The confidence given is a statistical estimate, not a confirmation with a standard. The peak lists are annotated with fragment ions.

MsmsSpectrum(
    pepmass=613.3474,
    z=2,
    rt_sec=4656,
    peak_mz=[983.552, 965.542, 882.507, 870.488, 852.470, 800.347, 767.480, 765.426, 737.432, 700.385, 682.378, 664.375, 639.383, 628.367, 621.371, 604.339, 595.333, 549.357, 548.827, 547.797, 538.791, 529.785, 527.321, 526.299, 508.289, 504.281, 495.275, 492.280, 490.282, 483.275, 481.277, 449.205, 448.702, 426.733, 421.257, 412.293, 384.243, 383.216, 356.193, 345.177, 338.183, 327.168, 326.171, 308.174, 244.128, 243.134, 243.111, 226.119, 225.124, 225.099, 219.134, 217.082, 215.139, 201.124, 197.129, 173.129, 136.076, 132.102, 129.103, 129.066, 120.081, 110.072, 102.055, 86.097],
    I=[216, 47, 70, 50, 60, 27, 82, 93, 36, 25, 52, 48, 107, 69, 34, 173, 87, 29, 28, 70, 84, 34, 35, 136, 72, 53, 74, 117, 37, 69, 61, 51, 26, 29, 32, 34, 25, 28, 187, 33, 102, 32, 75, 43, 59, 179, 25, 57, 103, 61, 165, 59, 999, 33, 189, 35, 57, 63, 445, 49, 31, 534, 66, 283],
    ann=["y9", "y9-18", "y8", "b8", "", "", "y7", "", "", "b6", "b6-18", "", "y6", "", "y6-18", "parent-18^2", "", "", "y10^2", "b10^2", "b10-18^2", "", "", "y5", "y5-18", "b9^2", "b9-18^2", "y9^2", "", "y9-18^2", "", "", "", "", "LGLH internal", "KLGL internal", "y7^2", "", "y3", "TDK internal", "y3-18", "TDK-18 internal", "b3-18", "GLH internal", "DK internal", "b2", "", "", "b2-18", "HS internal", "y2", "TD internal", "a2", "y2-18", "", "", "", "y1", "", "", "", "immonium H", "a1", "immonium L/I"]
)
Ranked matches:
  EITDKLGLHSL: confident
Molecular formula: C54H92N14O18
Matched intensity: 74%
Cleavages seen: 9 of 10
Precursor neutral mass: 1224.680 Da
Order not shown by the fragments: G7-L8

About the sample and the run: The analysed material came from Homo sapiens. The sample: strain: HAP1; material: cultured cells; extract: HLA class I immunopeptides (W6/32 immunoprecipitation). No protease was added before measurement. MS/MS on Q Exactive HF, fragmentation by HCD.